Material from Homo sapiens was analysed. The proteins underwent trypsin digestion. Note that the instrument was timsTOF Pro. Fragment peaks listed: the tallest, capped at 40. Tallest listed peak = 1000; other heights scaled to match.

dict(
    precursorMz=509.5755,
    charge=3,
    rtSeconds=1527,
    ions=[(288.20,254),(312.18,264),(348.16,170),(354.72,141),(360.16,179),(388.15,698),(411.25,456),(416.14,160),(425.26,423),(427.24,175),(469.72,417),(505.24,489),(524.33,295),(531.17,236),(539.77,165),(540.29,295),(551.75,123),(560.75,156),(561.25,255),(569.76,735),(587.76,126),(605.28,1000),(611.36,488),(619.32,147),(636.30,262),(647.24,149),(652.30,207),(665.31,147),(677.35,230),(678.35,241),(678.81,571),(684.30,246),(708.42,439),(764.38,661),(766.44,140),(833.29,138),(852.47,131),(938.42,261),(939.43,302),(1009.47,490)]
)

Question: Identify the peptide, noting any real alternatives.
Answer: AVFAEAC[Propionamide]SHDHLR [99%]

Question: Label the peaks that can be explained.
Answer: 288.20 y2 | 348.16 int(FAE) | 425.26 y3 | 469.72 y7²⁺ | 505.24 y8²⁺ | 540.29 y4 | 560.75 y9-H2O²⁺ | 561.25 y9-NH3²⁺ | 569.76 y9²⁺ | 605.28 y10²⁺ | 677.35 y5 | 678.81 y11²⁺ | 764.38 y6 | 938.42 y7 | 939.43 y7 isotope | 1009.47 y8